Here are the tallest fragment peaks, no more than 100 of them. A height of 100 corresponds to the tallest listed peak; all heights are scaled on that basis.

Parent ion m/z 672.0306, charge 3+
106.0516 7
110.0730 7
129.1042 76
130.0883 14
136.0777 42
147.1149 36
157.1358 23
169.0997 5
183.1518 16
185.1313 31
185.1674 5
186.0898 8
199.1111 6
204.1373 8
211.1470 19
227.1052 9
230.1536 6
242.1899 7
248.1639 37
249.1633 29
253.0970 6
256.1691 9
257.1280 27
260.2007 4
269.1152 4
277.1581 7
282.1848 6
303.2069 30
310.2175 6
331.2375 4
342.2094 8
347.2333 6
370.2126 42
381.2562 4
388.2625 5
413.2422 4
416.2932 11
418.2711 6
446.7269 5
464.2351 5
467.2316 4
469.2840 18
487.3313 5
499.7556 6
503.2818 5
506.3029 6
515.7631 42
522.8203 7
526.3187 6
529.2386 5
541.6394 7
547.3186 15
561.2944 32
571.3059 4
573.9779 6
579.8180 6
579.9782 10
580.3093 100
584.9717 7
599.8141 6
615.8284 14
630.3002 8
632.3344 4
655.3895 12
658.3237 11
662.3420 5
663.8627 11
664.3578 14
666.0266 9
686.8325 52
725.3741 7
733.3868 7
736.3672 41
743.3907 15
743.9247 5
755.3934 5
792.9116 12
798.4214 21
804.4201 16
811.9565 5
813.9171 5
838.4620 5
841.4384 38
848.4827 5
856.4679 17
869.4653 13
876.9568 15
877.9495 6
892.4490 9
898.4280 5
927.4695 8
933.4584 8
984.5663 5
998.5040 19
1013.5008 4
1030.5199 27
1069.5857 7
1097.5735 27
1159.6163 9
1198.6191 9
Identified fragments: {"y1-H2O": 129.10, "y9++": 515.76, "imm Y": 136.08, "y1": 147.11, "a2": 249.16, "y9": 1030.52, "b7": 856.47, "y7": 804.42, "b6": 743.39, "y1-NH3": 130.09, "y15++": 869.47, "y15+++": 579.98, "parent-H2O+++": 666.03, "y8": 933.46, "b5": 630.30, "y6": 733.39, "imm H": 110.07, "y14+++": 541.64, "y2-H2O": 242.19, "b6-H2O": 725.37, "b2": 277.16, "b15++": 877.95, "y10++": 579.82, "b14++": 813.92, "y14++": 811.96, "b7-H2O": 838.46, "b8": 984.57, "y3": 388.26, "y9-NH3": 1013.50, "y10-NH3++": 571.31, "y8++": 467.23, "y2": 260.20, "y5": 632.33}
Peptide: YIDHTLLKPEATEDQIK - 0.99
Mods: none
Protein: Deoxyribose-phosphate aldolase (deoC, A0A5F0MBS3)
Precursor neutral mass: 2013.070 Da
Likely interfering peptide: IAPGIHYTMGGVK/2 at m/z 672.37, with b2 185.13, b3 282.18, y3 303.21, y8 892.45, y11 1159.62

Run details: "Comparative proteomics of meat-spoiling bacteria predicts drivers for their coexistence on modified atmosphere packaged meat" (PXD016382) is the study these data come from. Experimental condition: material: bacterial cells; medium: meat simulation medium; time: exponential growth phase. Proteins were cut into peptides with trypsin. The mass spectrometer used was Q Exactive HF-X, with HCD as the fragmentation method.